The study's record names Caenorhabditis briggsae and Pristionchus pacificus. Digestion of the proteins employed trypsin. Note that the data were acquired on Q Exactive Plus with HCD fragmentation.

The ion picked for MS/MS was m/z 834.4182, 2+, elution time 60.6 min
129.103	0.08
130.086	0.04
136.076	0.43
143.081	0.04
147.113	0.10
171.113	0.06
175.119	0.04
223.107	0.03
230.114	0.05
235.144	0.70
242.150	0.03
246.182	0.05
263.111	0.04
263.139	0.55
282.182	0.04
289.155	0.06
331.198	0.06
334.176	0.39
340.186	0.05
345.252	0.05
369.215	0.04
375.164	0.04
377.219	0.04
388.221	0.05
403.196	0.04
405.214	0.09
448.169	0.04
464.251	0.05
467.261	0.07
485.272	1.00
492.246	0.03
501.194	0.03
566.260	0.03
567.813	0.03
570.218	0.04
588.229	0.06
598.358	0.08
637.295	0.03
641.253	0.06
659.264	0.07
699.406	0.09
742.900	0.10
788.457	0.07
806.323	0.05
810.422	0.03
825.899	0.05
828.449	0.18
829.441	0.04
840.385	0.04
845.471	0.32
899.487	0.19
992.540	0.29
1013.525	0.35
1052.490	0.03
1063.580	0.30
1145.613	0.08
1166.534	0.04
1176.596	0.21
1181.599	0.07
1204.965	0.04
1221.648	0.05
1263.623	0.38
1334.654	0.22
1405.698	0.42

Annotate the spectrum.
| m/z | ion |
|---|---|
| 129.103 | y(1)-H2O |
| 130.086 | y(1)-NH3 |
| 136.076 | immonium Y |
| 143.081 | internal AA |
| 147.113 | y(1) |
| 171.113 | internal VA |
| 230.114 | internal AAS |
| 235.144 | a(2) |
| 242.150 | internal VAA |
| 263.139 | b(2) |
| 331.198 | y(3) |
| 334.176 | b(3) |
| 369.215 | internal TLPG |
| 377.219 | a(4) |
| 388.221 | y(4) |
| 405.214 | b(4) |
| 464.251 | a(5) |
| 467.261 | y(5)-H2O |
| 485.272 | y(5) |
| 492.246 | b(5) |
| 598.358 | y(6) |
| 637.295 | b(6)-H2O |
| 699.406 | y(7) |
| 825.899 | precursor-NH3^2 |
| 828.449 | y(8) |
| 840.385 | b(8) |
| 899.487 | y(9) |
| 1013.525 | y(10) |
| 1166.534 | b(11)-NH3 |
| 1176.596 | y(11) |
| 1263.623 | y(12) |
| 1334.654 | y(13) |
| 1405.698 | y(14) |

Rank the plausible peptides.
YVAASYNAETLPGPSK
Est. probability: 99%

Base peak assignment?
The annotation at m/z 485.272 is y(5), which stands for the last 5 residues (PGPSK), charge 1+.

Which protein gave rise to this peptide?
Fibronectin type-III domain-containing protein (WBGene00107389, A0A8R1UDF7, Pristionchus pacificus), residues 3703 to 3718.